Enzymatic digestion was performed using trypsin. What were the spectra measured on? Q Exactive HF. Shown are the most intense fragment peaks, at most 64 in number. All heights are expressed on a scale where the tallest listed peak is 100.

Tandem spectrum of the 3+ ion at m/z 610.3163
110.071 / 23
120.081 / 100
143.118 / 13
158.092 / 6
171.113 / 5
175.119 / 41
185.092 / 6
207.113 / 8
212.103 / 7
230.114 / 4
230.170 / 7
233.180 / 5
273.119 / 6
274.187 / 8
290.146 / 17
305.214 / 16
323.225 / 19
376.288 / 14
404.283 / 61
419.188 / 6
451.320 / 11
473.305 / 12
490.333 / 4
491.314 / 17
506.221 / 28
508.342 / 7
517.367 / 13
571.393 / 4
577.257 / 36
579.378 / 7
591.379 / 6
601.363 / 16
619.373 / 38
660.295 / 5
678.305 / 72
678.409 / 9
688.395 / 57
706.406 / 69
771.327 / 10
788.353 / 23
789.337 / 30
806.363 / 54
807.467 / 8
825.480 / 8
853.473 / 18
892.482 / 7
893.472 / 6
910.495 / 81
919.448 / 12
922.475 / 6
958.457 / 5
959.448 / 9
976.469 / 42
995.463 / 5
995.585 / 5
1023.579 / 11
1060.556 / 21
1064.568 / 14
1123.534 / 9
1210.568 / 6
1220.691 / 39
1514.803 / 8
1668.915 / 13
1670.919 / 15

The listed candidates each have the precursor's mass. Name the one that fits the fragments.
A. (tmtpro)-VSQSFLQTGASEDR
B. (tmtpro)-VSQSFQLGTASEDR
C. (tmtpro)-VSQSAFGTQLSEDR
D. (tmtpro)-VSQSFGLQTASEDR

D, that is, (tmtpro)-VSQSFGLQTASEDR. Matches (b and y ions) = 13 for A, 14 for B, 10 for C and 18 for D.

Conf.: 99%
Fragment ions:
immonium F 120.081
int(GL-CO) 143.118
y1-NH3 158.092
int(GL) 171.113
y1 175.119
int(QT-H2O) 212.103
int(QT) 230.114
y2-NH3 273.119
y2 290.146
tag ion 305.214
a1 376.288
b1 404.283
y3 419.188
b2-H2O 473.305
b2 491.314
y4 506.221
y5 577.257
a3 591.379
b3-H2O 601.363
b3 619.373
y6-H2O 660.295
y6 678.305
a4 678.409
b4-H2O 688.395
b4 706.406
y7-H2O 788.353
y7-NH3 789.337
y7 806.363
a5 825.480
b5 853.473
b6-H2O 892.482
b6-NH3 893.472
b6 910.495
y8 919.448
y9-H2O 958.457
y9-NH3 959.448
y9 976.469
a7 995.585
b7 1023.579
y10 1123.534
y11 1210.568